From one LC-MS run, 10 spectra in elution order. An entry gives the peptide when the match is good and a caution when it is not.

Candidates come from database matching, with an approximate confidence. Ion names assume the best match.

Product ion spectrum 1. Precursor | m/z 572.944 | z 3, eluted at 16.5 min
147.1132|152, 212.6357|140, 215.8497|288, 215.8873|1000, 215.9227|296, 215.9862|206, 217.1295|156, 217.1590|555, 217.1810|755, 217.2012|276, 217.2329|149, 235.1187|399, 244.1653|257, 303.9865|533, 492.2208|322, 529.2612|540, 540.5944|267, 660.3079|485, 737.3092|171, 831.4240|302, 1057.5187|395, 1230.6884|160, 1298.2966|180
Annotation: 147.1132 -> y1 +K, 244.1653 -> y2 +P, 831.4240 -> y8, 1057.5187 -> y10 +PE, 529.2612 -> y10^2, 540.5944 -> y16^3, 235.1187 -> b2 +PH, 492.2208 -> b5 +AAD, 660.3079 -> b7 +PA
Best candidate: PHAADPAPESGGKEEPK
Conf.: high, 90%
Calculated mass: 1715.8115 Da
Neutral mass: 1715.810 Da

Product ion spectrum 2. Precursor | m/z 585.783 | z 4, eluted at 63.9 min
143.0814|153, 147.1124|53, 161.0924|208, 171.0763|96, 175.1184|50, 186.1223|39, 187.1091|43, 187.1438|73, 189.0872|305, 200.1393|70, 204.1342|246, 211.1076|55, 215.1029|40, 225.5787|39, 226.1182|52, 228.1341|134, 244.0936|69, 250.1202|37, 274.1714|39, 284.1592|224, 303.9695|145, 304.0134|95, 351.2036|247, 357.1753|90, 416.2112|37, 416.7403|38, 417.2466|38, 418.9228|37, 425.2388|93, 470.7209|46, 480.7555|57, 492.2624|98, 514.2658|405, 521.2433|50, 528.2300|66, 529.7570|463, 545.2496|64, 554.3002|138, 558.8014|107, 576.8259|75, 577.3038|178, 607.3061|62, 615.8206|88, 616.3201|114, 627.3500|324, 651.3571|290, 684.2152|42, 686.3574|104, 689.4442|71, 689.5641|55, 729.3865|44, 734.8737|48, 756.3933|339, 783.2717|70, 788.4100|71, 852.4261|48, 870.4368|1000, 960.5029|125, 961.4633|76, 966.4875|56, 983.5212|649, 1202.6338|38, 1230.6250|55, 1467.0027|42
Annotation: 175.1184 -> y1 +R, 417.2466 -> y3 +IE, 554.3002 -> y4 +H, 651.3571 -> y5 +P, 788.4100 -> y6 +H, 960.5029 -> y8 +TA, 480.7555 -> y8^2, 558.8014 -> y10^2 +GV, 1230.6250 -> y11 +N, 615.8206 -> y11^2, 729.3865 -> y13^2 +NI, 215.1029 -> b2 +VD, 783.2717 -> b6, 607.3061 -> y11-NH3^2, 187.1091 -> a2, 616.3201 -> y11^2 iso1
Best candidate: VDMC(+57.02)NYVNINGVTAHPHIER isolated at M+1
Conf.: very high, 99%
Calculated mass: 2338.0947 Da
Neutral mass: 2339.103 Da (M+1 peak)

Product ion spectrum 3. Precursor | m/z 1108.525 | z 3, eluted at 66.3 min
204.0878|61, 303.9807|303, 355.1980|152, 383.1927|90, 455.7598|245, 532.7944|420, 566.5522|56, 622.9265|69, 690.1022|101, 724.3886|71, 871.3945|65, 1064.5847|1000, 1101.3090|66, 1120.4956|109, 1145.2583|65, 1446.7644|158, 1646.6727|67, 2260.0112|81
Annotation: 455.7598 -> y8^2, 1064.5847 -> y10 +PG, 532.7944 -> y10^2, 1446.7644 -> y14, 1646.6727 -> b16, 1120.4956 -> b22-H2O^2, 383.1927 -> internal-PEGV
Best candidate: AFNGHGDGPSSTDQQFQTPEGVPGPPTNVNIR isolated at M+2
Conf.: low, 60%
Neutral mass: 3322.553 Da (M+2 peak)

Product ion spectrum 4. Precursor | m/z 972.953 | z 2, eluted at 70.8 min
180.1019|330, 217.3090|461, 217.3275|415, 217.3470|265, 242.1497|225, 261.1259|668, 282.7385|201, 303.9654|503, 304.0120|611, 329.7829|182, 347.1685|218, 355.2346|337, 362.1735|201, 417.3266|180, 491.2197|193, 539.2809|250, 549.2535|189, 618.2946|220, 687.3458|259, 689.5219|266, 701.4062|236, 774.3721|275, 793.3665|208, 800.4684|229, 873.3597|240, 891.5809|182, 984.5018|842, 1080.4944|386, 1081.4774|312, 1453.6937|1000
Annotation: 793.3665 -> y6, 1080.4944 -> y8 +TW, 1453.6937 -> y11 +PYL, 261.1259 -> b2 +LM(+15.99), 362.1735 -> b3 +T, 491.2197 -> b4 +E
Best candidate: LM(+15.99)TEPYLTWC(+57.02)QQTTR isolated at M+1
Conf.: moderate, 80%
Neutral mass: 1943.891 Da (M+1 peak)

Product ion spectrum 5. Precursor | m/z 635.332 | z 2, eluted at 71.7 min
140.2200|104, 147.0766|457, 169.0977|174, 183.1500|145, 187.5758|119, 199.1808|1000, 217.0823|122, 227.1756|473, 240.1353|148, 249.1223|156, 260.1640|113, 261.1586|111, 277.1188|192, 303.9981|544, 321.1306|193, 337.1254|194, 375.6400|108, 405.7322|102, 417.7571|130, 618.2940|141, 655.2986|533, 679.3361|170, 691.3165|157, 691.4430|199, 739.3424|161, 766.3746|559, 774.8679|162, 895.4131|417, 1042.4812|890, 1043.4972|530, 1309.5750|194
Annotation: 679.3361 -> y5, 766.3746 -> y6 +S, 895.4131 -> y7 +E, 1042.4812 -> y8 +F, 227.1756 -> b2 +LL, 199.1808 -> a2, 217.0823 -> internal-ES, 249.1223 -> internal-FE-CO, 261.1586 -> internal-LF, 277.1188 -> internal-FE
Best candidate: LLFESFQEQK isolated at M+1
Conf.: high, 90%
Calculated mass: 1267.6449 Da
Neutral mass: 1268.649 Da (M+1 peak)

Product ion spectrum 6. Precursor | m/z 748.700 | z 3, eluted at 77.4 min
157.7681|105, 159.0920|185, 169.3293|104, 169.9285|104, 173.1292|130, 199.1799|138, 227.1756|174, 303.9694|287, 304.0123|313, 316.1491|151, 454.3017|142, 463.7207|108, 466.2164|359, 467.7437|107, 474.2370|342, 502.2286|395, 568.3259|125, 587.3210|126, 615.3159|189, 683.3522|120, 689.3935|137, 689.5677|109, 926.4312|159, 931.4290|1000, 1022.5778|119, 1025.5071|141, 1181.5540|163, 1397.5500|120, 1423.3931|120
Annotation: 931.4290 -> y7, 466.2164 -> y7^2, 683.3522 -> b6, 926.4312 -> b9 +EGG, 463.7207 -> b9^2, 1025.5071 -> b10 +V, 1181.5540 -> b12-H2O, 159.0920 -> imm W
Best candidate: SMITHLEGGVSSLPQEEWSR isolated at M+1
Conf.: low, 60%
Neutral mass: 2243.078 Da (M+1 peak)

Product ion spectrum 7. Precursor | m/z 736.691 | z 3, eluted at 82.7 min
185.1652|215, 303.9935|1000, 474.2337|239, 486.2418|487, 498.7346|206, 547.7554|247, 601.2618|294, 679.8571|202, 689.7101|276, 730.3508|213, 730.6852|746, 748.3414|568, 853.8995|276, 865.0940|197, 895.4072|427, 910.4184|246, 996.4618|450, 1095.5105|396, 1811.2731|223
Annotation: 486.2418 -> y4, 601.2618 -> y5 +D, 748.3414 -> y6 +F, 895.4072 -> y7 +F, 996.4618 -> y8 +T, 498.7346 -> y8^2, 1095.5105 -> y9 +V, 730.3508 -> b12^2, 910.4184 -> y15-H2O^2, 474.2337 -> b8-H2O^2, 730.6852 -> precursor-NH3^3
Best candidate: QQILHSEEFVTFFDHSSR isolated at M+1
Conf.: high, 90%
Calculated mass: 2206.0443 Da
Neutral mass: 2207.051 Da (M+1 peak)

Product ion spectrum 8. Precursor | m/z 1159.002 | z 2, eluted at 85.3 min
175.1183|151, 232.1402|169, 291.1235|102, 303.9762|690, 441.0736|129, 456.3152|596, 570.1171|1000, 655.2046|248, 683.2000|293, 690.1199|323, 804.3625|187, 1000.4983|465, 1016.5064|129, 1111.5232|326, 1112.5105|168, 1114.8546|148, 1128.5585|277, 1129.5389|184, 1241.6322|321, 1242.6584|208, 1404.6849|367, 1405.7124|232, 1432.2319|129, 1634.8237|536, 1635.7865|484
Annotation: 456.3152 -> y4, 1000.4983 -> y10, 1128.5585 -> y11 +Q, 1241.6322 -> y12 +I, 1404.6849 -> y13 +Y, 441.0736 -> b3 +C(+47.98)C(+57.02)E, 570.1171 -> b4 +E, 683.2000 -> b5 +I, 1111.5232 -> y11-NH3, 655.2046 -> a5
Best candidate: C(+47.98)C(+57.02)EEITEYIQGGADEDPLVK
Conf.: low, 40%
Neutral mass: 2315.989 Da

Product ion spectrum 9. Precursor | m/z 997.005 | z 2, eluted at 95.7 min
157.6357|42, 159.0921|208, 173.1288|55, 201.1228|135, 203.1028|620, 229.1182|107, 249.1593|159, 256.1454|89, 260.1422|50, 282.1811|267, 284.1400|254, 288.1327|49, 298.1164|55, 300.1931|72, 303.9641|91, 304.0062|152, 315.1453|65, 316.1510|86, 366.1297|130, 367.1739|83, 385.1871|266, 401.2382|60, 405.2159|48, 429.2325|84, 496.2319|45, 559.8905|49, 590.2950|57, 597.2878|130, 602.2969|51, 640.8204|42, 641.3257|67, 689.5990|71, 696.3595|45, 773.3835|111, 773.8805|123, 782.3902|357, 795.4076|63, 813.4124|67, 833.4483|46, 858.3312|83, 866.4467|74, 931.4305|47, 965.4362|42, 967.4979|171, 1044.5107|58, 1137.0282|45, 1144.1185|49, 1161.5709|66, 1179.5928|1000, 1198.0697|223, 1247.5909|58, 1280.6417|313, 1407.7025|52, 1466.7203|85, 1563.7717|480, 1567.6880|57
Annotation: 496.2319 -> y4, 597.2878 -> y5 +T, 696.3595 -> y6 +V, 866.4467 -> y8 +GL, 967.4979 -> y9 +T, 1179.5928 -> y11 +PD, 590.2950 -> y11^2, 1280.6417 -> y12 +T, 640.8204 -> y12^2, 1466.7203 -> y13 +W, 1563.7717 -> y14 +P, 782.3902 -> y14^2, 201.1228 -> b2 +LS, 300.1931 -> b3 +V, 429.2325 -> b4 +E, 813.4124 -> b7 +PWT, 1161.5709 -> y11-H2O, 773.3835 -> y14-H2O^2, 773.8805 -> y14-NH3^2, 931.4305 -> y17-NH3^2, 282.1811 -> b3-H2O, 795.4076 -> b7-H2O, 173.1288 -> a2, 401.2382 -> a4, 229.1182 -> internal-VE, 256.1454 -> internal-PW-CO, 284.1400 -> internal-PW, 288.1327 -> internal-WT, 316.1510 -> internal-SVE, 367.1739 -> internal-PWT-H2O, 385.1871 -> internal-PWT, 159.0921 -> imm W, 641.3257 -> y12^2 iso1
Best candidate: LSVEPWTPDTGLVTDSFK isolated at M+1
Conf.: very high, 99%
Calculated mass: 1990.9888 Da
Neutral mass: 1991.995 Da (M+1 peak)

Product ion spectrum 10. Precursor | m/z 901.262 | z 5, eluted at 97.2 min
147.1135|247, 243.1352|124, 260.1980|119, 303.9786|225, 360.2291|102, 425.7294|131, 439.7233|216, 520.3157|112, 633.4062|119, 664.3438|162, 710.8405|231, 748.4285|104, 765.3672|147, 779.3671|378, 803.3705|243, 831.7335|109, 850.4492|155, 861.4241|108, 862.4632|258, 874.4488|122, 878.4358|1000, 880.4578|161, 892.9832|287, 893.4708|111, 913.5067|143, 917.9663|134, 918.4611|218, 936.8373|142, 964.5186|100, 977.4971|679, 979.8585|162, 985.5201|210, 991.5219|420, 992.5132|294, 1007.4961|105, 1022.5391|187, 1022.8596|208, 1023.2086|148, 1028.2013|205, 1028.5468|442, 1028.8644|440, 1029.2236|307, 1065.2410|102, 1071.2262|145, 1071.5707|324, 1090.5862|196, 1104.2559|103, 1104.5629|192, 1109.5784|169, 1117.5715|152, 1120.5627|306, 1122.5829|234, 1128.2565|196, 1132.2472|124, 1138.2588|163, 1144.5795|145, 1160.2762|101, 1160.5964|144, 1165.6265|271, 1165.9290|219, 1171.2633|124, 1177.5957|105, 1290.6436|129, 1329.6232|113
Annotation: none
Best candidate: no peptide assigned
Neutral mass: 4501.274 Da

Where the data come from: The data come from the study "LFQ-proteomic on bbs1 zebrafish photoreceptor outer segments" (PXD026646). The analysed material came from Danio rerio. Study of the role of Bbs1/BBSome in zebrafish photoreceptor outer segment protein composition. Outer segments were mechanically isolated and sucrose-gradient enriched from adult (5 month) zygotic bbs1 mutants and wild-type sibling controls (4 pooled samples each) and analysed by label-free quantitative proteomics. Conditions of this sample: material: photoreceptor outer segments (retina); genotype: bbs1 knockout; time: adult, 5 months; extract: sucrose gradient enriched outer segments. The protease used was trypsin. Instrument used: Q Exactive HF. Fragmentation used: HCD.